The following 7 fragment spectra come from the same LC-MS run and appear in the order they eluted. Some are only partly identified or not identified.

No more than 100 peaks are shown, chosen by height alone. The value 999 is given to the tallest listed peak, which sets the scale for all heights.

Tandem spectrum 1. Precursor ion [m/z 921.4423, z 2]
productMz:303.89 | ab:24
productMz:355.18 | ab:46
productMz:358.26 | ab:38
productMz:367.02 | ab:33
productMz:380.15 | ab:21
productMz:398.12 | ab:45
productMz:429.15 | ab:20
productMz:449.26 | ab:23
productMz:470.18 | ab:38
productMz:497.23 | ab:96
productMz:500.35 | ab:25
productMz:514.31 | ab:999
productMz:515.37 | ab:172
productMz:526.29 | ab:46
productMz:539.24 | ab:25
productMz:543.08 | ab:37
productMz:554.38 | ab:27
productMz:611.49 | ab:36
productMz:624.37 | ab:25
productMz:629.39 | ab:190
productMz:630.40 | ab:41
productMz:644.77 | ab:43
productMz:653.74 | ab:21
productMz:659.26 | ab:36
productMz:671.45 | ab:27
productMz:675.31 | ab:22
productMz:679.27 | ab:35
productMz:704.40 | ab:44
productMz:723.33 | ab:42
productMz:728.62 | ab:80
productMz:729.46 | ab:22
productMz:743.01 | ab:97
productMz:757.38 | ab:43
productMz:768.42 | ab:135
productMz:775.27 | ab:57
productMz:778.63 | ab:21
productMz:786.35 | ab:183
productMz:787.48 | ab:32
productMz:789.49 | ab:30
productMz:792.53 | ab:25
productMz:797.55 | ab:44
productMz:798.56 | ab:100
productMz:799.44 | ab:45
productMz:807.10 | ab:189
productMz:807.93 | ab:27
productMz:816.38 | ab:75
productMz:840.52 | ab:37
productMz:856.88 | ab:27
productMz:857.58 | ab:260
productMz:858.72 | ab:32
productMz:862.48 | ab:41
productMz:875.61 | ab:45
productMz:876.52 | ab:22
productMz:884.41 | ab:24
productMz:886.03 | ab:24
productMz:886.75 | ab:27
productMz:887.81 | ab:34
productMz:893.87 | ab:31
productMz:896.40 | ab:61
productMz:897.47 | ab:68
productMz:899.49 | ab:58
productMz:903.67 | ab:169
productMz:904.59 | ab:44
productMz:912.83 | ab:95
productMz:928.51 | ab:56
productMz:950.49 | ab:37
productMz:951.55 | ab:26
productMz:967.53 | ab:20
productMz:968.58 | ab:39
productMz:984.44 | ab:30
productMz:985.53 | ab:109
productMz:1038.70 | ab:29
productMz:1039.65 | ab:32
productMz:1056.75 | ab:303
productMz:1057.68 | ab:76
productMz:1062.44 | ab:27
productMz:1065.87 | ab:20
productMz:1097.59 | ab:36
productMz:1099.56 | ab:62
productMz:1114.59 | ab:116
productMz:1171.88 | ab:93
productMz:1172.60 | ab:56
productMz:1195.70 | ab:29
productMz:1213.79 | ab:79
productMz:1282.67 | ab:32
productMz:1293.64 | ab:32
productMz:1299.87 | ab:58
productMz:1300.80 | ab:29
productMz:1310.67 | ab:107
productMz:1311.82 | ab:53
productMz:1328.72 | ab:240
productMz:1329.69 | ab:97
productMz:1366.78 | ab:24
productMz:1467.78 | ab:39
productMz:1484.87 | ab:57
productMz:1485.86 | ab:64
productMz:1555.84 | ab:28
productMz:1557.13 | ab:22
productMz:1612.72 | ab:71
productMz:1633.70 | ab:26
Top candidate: (cam)-ATGAGQQDQAEVDPNKR
Probability: 55%
Annotated peaks: 358.26 -> b4+; 514.31 -> y4+; 526.29 -> b6-NH3+; 611.49 -> y5-H2O+; 629.39 -> y5+; 630.40 -> y5+ M+1; 671.45 -> b7+; 728.62 -> y6+; 729.46 -> y6+ M+1; 743.01 -> y13++; 768.42 -> b8-H2O+; 786.35 -> b8+; 787.48 -> b8+ M+1; 807.10 -> y15++; 840.52 -> y7-NH3+; 857.58 -> y7+; 858.72 -> y7+ M+1; 896.40 -> b9-H2O+; 897.47 -> b9-NH3+; 912.83 -> precursor-H2O++; 928.51 -> y8+; 967.53 -> b10-H2O+; 968.58 -> b10-NH3+; 985.53 -> b10+; 1038.70 -> y9-H2O+; 1039.65 -> y9-NH3+; 1056.75 -> y9+; 1057.68 -> y9+ M+1; 1097.59 -> b11-NH3+; 1114.59 -> b11+; 1171.88 -> y10+; 1195.70 -> b12-H2O+; 1213.79 -> b12+; 1282.67 -> y11-NH3+; 1299.87 -> y11+; 1300.80 -> y11+ M+1; 1310.67 -> b13-H2O+; 1311.82 -> b13-H2O+ M+1; 1328.72 -> b13+; 1329.69 -> b13+ M+1; 1467.78 -> y13-NH3+; 1484.87 -> y13+; 1485.86 -> y13+ M+1; 1555.84 -> y14+

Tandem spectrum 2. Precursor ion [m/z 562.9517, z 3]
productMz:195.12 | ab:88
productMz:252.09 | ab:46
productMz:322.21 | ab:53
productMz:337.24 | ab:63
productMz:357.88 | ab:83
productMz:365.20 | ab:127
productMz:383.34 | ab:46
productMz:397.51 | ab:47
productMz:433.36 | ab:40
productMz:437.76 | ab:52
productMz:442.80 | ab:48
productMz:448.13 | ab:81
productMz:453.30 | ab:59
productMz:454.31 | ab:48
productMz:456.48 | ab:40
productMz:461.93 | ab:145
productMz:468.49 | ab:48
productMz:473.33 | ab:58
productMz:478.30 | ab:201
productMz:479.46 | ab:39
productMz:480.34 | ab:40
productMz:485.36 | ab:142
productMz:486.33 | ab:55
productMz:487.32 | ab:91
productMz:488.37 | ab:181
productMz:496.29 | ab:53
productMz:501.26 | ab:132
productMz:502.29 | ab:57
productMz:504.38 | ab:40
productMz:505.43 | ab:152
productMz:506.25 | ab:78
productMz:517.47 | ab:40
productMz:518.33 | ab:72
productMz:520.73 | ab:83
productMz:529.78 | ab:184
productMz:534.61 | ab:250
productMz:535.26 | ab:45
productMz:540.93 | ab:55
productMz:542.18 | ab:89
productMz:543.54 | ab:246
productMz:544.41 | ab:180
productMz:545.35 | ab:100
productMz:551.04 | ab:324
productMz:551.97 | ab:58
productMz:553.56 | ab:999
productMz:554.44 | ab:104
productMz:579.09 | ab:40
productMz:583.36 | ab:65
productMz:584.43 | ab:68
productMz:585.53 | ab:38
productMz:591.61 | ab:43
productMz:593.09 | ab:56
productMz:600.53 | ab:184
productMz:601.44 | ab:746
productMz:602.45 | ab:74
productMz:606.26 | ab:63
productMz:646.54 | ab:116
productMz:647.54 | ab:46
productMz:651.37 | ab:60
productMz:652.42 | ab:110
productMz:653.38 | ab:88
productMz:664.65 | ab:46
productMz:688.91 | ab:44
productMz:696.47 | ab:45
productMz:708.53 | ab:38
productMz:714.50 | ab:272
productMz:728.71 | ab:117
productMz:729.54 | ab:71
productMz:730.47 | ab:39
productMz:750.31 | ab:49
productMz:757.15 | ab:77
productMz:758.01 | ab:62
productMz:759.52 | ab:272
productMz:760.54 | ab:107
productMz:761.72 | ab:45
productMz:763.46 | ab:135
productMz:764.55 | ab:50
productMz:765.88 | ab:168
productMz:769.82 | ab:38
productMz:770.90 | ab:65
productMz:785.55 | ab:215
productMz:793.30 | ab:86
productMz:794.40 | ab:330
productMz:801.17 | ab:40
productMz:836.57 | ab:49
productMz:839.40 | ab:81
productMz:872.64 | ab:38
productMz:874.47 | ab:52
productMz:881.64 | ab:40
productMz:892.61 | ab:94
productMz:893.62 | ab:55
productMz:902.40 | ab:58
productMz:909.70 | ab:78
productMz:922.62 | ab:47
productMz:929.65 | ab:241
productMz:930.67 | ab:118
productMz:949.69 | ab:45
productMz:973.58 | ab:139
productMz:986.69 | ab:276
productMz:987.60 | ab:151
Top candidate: VGDDH(cam)YGTAILNNLK
Probability: 50%
Competing matches: VGDD(cam)HYGTAILNNLK [10%]; VGD(cam)DHYGTAILNNLK [5%]
The fragments leave the site open.
Annotated peaks (top candidate): 357.88 -> y6++; 478.30 -> b9-H2O++; 487.32 -> b9++; 488.37 -> y4+; 553.56 -> y10++; 584.43 -> y5-NH3+; 600.53 -> b11++; 601.44 -> y5+; 602.45 -> y5+ M+1; 696.47 -> y6-H2O+; 708.53 -> y12++; 714.50 -> y6+; 765.88 -> y13++; 770.90 -> b14++; 785.55 -> y7+; 794.40 -> y14++; 902.40 -> b8+; 973.58 -> b9+

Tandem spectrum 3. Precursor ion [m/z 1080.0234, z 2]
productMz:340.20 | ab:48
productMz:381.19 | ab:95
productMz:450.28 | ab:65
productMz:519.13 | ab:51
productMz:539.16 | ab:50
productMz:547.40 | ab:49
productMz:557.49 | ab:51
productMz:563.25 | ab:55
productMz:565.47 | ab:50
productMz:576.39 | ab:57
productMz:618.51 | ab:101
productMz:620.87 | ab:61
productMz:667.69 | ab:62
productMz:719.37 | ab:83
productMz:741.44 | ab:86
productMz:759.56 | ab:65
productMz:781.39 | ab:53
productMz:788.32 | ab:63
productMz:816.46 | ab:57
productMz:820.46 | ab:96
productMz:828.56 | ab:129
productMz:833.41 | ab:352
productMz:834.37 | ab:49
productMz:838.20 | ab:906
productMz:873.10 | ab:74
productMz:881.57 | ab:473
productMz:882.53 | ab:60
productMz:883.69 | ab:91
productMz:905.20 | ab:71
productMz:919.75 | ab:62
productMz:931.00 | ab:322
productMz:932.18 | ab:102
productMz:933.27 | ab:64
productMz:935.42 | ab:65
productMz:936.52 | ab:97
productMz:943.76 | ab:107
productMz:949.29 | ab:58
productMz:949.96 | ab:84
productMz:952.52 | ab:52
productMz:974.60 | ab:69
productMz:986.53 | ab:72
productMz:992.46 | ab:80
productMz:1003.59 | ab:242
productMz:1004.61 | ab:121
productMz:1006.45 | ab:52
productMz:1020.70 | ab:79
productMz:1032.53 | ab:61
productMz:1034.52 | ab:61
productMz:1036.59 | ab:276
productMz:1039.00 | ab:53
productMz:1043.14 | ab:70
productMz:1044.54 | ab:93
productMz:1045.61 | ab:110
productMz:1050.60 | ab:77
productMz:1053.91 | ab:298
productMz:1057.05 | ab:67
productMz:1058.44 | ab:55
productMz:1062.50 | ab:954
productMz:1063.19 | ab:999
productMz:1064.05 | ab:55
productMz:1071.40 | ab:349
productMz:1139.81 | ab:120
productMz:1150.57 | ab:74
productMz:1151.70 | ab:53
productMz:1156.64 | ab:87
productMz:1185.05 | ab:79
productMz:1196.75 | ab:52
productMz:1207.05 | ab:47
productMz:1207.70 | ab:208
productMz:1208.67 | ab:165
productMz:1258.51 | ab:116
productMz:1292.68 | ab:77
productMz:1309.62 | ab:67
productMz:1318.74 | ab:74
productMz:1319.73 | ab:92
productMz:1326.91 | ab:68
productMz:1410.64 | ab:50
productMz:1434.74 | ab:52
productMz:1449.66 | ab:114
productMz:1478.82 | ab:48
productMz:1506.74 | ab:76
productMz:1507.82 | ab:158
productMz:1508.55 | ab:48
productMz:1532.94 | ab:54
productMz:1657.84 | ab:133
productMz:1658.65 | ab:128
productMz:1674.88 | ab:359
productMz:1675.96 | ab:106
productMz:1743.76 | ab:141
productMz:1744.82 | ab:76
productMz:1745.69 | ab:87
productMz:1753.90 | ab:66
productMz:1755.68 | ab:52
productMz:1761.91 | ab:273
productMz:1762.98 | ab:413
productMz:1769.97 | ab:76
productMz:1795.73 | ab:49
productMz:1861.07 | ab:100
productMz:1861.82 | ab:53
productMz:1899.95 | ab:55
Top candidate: (cam)-QLVSPAGNQGFGLNAEEENK
Probability: 45%
Annotated peaks: 381.19 -> b3-NH3+; 565.47 -> b5-NH3+; 719.37 -> y6+; 816.46 -> y7-NH3+; 833.41 -> y7+; 834.37 -> y7+ M+1; 838.20 -> y16++; 881.57 -> y17++; 931.00 -> y18++; 952.52 -> b9+; 986.53 -> y9-NH3+; 1003.59 -> y9+; 1004.61 -> y9+ M+1; 1071.40 -> precursor-H2O++; 1150.57 -> y10+; 1151.70 -> y10+ M+1; 1156.64 -> b11+; 1196.75 -> b12-NH3+; 1207.70 -> y11+; 1208.67 -> y11+ M+1; 1318.74 -> y12-NH3+; 1326.91 -> b13+; 1449.66 -> y13+; 1506.74 -> y14+; 1657.84 -> y16-NH3+; 1658.65 -> y16-NH3+ M+1; 1674.88 -> y16+; 1675.96 -> y16+ M+1; 1761.91 -> y17+; 1769.97 -> b17+; 1861.07 -> y18+

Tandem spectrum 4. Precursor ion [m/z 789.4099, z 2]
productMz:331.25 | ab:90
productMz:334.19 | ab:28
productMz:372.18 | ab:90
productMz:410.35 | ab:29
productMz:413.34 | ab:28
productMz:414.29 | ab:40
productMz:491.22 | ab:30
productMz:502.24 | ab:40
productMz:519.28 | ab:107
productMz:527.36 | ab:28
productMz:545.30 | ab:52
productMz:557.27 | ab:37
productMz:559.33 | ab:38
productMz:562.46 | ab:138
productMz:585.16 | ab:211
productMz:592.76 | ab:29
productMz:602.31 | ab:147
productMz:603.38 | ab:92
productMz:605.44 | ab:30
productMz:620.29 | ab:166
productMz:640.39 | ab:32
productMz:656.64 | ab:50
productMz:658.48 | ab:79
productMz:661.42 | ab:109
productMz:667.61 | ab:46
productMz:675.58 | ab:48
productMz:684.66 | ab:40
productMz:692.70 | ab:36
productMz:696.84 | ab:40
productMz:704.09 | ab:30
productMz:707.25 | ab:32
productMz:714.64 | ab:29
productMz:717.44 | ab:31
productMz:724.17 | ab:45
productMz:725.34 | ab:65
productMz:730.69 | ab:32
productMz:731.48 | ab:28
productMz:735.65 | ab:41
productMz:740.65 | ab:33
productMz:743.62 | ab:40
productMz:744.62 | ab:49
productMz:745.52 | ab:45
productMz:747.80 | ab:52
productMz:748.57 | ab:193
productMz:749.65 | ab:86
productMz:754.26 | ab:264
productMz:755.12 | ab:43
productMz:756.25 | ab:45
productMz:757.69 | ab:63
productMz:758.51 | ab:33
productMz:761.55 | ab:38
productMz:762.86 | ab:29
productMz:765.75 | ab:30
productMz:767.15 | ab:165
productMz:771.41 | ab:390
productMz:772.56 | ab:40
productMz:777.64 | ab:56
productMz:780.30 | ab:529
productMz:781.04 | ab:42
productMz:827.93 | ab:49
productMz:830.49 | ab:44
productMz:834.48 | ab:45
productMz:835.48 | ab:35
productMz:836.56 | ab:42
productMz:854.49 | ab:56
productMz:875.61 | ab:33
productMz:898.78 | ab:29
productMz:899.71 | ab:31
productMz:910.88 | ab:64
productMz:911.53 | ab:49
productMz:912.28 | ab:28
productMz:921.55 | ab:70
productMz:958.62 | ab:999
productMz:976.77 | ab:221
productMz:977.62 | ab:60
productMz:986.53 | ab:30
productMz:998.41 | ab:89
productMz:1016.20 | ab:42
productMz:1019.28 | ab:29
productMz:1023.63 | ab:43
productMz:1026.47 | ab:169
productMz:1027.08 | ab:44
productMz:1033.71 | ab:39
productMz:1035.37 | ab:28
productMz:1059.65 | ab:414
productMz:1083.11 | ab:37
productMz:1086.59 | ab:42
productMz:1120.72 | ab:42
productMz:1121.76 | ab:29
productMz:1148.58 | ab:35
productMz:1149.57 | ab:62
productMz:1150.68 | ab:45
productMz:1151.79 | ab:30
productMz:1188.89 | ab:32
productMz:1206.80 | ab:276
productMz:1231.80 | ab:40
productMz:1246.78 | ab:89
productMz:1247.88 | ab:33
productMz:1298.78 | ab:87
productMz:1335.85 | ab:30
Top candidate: (cam)-AGGEFTPLSVSGASLK
Probability: 65%
Competing matches: AGGE(cam)FTPLSVSGASLK [5%]
The fragments leave the site open.
Annotated peaks (top candidate): 372.18 -> b4+; 491.22 -> a5+; 519.28 -> b5+; 545.30 -> y6-NH3+; 562.46 -> y6+; 602.31 -> b6-H2O+; 620.29 -> b6+; 661.42 -> y7+; 717.44 -> b7+; 748.57 -> y8+; 749.65 -> y8+ M+1; 780.30 -> precursor-H2O++; 830.49 -> b8+; 958.62 -> y10+; 1059.65 -> y11+; 1206.80 -> y12+; 1335.85 -> y13+

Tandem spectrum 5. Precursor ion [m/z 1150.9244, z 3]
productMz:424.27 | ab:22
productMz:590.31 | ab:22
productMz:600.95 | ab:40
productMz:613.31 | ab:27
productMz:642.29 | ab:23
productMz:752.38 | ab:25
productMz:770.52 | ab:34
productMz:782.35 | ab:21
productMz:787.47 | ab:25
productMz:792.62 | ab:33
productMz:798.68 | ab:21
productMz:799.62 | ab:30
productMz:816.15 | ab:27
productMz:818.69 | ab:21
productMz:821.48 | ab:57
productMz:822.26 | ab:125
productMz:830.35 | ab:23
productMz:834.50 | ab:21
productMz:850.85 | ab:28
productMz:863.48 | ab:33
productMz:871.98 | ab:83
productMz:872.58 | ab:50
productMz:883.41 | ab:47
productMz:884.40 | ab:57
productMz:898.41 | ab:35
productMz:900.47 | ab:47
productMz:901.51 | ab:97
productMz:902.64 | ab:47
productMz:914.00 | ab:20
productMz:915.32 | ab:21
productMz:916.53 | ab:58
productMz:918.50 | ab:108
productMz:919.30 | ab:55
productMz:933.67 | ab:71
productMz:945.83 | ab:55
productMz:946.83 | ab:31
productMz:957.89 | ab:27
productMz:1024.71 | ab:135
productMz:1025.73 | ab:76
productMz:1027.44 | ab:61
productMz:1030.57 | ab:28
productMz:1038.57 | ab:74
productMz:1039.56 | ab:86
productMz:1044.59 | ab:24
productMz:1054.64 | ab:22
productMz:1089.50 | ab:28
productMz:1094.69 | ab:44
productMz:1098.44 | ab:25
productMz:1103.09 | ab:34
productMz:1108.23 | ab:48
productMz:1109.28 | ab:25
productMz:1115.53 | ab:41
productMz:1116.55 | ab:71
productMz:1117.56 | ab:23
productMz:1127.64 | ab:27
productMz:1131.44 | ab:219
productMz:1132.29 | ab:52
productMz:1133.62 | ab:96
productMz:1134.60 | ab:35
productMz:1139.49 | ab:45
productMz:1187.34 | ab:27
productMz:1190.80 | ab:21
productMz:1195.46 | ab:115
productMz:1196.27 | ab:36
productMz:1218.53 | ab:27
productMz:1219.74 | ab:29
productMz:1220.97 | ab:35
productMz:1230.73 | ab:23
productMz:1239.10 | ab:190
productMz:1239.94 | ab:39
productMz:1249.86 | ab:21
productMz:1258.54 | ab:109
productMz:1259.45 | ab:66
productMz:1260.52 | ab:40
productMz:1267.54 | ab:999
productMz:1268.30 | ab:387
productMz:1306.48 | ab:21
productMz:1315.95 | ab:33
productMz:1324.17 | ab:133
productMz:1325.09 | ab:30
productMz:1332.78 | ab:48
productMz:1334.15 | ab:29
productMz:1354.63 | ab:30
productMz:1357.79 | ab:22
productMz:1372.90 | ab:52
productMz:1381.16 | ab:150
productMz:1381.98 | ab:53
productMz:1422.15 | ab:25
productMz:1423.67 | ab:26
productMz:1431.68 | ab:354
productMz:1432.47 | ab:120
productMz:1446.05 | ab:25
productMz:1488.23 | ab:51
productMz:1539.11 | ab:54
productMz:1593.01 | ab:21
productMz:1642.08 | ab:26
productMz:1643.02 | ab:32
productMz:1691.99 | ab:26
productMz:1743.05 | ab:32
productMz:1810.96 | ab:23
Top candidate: GASC(cam)TITNIGSAGGQWFTPVINH(cam)PEVAILGIGR
Probability: 85%
Modifications: carbamidomethylation on C4 and carbamidomethylation on H23
Theoretical neutral mass: 3449.7514 Da
Taxon: Bacillus subtilis
Annotated peaks: 590.31 -> b6+; 798.68 -> y8+; 871.98 -> y16++; 900.47 -> b9-H2O+; 901.51 -> b9-NH3+; 902.64 -> b9-NH3+ M+1; 918.50 -> b9+; 1024.71 -> y10+; 1025.73 -> y10+ M+1; 1044.59 -> b11-H2O+; 1131.44 -> y20++; 1133.62 -> b12+; 1134.60 -> b12+ M+1; 1195.46 -> y22++; 1239.10 -> y23++; 1258.54 -> y24-H2O++ or y24-NH3++; 1267.54 -> y24++; 1324.17 -> y25++; 1332.78 -> y12+; 1381.16 -> y26++; 1431.68 -> y27++; 1642.08 -> y15+; 1643.02 -> y15+ M+1; 1743.05 -> y16+

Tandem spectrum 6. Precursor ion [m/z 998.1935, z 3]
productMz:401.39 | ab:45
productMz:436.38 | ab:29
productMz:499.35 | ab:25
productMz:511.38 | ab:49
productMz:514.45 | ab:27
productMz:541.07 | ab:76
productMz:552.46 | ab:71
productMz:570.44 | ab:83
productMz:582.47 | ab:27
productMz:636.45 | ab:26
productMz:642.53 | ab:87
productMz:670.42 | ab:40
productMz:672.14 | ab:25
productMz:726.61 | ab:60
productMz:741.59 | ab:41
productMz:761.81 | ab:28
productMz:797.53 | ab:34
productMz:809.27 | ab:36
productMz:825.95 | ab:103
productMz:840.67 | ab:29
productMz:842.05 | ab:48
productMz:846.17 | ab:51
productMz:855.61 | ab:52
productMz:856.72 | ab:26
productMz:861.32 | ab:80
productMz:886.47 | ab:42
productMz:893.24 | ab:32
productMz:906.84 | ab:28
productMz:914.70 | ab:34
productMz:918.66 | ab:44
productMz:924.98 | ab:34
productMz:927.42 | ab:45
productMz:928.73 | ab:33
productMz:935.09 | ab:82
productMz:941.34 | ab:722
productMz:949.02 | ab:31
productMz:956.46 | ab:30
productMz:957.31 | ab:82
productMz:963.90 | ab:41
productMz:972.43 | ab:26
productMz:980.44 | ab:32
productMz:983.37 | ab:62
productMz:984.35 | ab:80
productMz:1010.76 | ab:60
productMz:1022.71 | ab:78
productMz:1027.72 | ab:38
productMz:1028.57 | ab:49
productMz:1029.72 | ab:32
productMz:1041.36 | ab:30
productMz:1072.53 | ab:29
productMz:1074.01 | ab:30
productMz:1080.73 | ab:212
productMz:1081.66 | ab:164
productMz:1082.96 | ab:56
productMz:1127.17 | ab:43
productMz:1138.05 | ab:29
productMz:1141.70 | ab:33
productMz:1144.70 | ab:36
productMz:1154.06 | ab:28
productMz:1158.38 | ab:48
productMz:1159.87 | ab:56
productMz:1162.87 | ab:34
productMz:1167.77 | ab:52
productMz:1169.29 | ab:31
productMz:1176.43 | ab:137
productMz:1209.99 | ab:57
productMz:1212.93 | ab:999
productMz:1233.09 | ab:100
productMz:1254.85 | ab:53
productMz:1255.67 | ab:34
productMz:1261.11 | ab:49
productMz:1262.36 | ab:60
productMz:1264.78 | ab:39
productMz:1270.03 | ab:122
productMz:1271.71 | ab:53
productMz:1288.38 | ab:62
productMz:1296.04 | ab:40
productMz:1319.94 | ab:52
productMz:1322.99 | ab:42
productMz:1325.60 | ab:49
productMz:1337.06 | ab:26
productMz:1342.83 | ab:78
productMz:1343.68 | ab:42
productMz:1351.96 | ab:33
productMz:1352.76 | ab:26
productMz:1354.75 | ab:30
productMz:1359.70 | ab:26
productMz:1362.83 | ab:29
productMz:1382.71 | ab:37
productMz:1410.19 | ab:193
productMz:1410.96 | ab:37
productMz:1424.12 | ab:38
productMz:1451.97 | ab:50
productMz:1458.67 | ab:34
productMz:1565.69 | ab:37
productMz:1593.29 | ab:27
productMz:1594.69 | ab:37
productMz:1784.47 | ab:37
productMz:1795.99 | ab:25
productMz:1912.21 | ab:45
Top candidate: NNILSQASQAMLAQAN(deam)QQPQNVLQLLR
Probability: 40%
Competing matches: NNILSQASQAMLAQANQQPQ(deam)NVLQLLR [20%]; NNILSQASQAMLAQANQQPQN(deam)VLQLLR [20%]; NNILSQASQAMLAQANQQ(deam)PQNVLQLLR [10%]
The fragments leave the site open.
Taxon: Bacillus subtilis
Annotated peaks (top candidate): 401.39 -> y3+; 642.53 -> y5+; 670.42 -> b6+; 825.95 -> y14++; 855.61 -> y7+; 856.72 -> y7+ M+1; 861.32 -> y15++; 956.46 -> b9+; 957.31 -> b18++; 1027.72 -> b10+; 1080.73 -> y9+; 1081.66 -> y9+ M+1; 1176.43 -> b22++; 1233.09 -> b23++; 1270.03 -> y23++; 1271.71 -> b12+; 1342.83 -> b13+; 1343.68 -> b13+ M+1; 1410.19 -> b26++; 1451.97 -> y12+

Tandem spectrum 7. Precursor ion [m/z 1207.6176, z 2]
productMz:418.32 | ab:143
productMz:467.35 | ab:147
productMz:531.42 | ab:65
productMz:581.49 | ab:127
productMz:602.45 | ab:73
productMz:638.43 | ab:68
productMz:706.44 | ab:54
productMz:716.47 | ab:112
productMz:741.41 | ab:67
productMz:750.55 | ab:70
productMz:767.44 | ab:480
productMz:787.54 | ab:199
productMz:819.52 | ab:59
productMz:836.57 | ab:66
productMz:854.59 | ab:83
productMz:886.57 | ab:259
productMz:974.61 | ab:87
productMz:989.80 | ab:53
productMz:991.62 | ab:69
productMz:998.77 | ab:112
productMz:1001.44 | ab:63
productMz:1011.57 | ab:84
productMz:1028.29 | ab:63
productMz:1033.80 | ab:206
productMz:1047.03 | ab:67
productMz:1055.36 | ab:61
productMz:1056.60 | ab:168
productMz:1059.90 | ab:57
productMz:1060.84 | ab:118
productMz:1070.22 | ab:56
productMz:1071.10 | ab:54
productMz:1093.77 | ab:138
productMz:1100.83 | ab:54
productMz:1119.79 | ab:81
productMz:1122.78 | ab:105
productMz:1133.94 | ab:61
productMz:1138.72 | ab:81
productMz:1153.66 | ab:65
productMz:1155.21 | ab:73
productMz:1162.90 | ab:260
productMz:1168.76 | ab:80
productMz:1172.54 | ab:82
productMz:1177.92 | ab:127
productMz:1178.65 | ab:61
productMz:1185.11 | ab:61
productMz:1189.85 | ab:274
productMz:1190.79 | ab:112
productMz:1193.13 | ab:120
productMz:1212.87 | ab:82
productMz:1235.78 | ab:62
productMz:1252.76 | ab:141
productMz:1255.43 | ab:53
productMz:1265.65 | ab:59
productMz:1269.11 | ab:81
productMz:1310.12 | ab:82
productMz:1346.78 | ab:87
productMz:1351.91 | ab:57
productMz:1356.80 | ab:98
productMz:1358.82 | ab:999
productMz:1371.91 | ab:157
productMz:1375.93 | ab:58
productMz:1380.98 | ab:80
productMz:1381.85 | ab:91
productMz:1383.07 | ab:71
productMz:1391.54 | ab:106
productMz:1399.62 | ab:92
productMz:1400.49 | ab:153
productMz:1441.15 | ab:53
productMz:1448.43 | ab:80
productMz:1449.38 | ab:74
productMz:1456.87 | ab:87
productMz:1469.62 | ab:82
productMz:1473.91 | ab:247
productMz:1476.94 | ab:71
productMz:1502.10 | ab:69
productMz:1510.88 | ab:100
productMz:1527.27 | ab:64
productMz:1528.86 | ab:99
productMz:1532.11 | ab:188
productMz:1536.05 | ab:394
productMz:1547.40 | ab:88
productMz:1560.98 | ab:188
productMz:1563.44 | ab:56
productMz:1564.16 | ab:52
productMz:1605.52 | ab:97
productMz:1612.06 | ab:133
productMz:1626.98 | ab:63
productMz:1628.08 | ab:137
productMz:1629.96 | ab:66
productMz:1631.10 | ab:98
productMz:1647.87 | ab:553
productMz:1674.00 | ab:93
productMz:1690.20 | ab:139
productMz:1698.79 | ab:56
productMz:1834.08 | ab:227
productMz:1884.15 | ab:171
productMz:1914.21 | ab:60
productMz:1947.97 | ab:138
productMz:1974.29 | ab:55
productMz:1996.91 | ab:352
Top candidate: (+26)-IDIVNWSSDPVEFVANALSPSK
Probability: 85%
Modifications: an acetaldehyde adduct on the N-terminus
Theoretical neutral mass: 2413.2165 Da
Taxon: Bacillus subtilis
Annotated peaks: 418.32 -> y4+; 467.35 -> b4+; 531.42 -> y5+; 581.49 -> b5+; 602.45 -> y6+; 716.47 -> y7+; 750.55 -> b6-NH3+; 767.44 -> b6+; 787.54 -> y8+; 836.57 -> b7-H2O+; 854.59 -> b7+; 886.57 -> y9+; 974.61 -> y18++; 1033.80 -> y10+; 1056.60 -> b9+; 1153.66 -> b10+; 1162.90 -> y11+; 1235.78 -> b11-NH3+; 1252.76 -> b11+; 1358.82 -> y13+; 1381.85 -> b12+; 1456.87 -> y14-NH3+; 1473.91 -> y14+; 1510.88 -> b13-H2O+; 1528.86 -> b13+; 1560.98 -> y15+; 1628.08 -> b14+; 1629.96 -> y16-H2O+; 1647.87 -> y16+; 1698.79 -> b15+; 1834.08 -> y17+; 1884.15 -> b17+; 1947.97 -> y18+; 1996.91 -> b18+

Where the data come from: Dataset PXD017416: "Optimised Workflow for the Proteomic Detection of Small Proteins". The biological source of the sample is Bacillus subtilis subsp. subtilis str. 168. The sample: strain: 168 trp+; material: cells; extract: trypsin digest; method: LTQ Orbitrap Elite, CID. The digestion used trypsin. These are CID spectra. Fragment tolerance: 0.5 m/z.